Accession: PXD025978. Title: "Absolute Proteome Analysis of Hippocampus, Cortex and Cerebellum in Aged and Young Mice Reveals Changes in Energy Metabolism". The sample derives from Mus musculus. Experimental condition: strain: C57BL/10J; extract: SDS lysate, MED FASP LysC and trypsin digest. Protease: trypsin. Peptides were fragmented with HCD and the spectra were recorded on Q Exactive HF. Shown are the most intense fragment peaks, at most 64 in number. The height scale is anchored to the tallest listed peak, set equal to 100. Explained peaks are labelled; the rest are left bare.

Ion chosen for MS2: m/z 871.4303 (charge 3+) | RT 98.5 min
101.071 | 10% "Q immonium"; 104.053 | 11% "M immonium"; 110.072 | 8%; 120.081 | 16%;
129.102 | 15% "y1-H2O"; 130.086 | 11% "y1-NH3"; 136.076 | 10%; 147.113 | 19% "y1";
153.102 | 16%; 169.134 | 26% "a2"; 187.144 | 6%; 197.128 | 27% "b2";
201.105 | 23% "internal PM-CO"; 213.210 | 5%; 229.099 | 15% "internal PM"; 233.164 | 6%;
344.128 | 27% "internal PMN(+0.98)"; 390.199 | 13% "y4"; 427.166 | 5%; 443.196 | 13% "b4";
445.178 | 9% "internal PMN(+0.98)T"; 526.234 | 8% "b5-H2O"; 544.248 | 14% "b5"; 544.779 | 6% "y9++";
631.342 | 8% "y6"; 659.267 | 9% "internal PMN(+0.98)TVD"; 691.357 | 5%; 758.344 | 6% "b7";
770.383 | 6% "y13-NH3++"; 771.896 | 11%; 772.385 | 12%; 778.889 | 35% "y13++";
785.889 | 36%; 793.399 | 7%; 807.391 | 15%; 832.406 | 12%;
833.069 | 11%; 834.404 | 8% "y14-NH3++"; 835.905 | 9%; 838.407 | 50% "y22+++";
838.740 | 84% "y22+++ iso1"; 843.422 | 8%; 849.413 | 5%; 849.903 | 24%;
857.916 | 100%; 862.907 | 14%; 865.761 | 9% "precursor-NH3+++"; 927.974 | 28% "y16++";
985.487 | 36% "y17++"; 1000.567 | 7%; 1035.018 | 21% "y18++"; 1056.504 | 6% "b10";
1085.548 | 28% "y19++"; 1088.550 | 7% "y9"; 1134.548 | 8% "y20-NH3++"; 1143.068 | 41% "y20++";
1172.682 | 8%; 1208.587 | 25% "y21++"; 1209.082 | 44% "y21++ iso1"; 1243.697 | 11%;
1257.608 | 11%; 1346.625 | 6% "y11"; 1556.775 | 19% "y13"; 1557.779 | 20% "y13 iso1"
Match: VPMN(+0.98)TVDLGQPIEEWRDLQGGEK - very high, 99%
PTMs: deamidation on N4 | Formula: C113H178N30O39S | Bonds covered: 13 of 22 | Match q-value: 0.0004 | Observed mass: 2611.269 Da | Order not shown by the fragments: L8-Q10, P11-I12, W15-D17, L18-Q19, G20-E22